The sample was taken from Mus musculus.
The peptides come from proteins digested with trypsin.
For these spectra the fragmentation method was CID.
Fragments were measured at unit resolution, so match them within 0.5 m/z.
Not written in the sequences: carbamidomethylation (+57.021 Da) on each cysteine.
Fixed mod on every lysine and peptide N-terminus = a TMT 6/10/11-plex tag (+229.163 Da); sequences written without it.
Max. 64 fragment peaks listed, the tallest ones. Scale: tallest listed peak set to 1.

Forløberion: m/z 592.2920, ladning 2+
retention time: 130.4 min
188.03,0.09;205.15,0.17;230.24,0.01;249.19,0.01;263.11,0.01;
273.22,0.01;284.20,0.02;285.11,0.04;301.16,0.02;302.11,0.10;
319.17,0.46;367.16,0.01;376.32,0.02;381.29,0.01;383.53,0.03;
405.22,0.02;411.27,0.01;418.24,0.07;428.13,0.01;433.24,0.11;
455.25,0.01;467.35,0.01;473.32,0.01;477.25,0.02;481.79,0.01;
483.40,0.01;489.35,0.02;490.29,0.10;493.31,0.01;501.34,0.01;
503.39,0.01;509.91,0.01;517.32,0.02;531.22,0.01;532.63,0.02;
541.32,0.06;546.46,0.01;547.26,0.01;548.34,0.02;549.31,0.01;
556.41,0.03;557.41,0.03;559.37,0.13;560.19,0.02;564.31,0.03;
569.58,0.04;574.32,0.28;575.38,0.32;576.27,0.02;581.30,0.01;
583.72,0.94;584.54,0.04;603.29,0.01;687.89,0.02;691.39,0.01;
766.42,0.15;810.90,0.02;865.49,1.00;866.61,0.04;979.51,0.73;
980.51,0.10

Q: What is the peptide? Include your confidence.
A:
1. VCNYVNW: 0.98

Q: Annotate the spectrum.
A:
- 188.03: y1-17
- 205.15: y1
- 302.11: y2-17
- 319.17: y2
- 418.24: y3
- 489.35: b2
- 564.31: y4-17
- 575.38: a3
- 583.72: prec-18^2+
- 766.42: b4
- 865.49: b5
- 866.61: b5 iso1
- 979.51: b6
- 980.51: b6 iso1

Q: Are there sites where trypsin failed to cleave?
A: Missed cleavages: none.

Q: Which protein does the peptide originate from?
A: Trypsin (P00761, Sus scrofa), residues 217 to 223.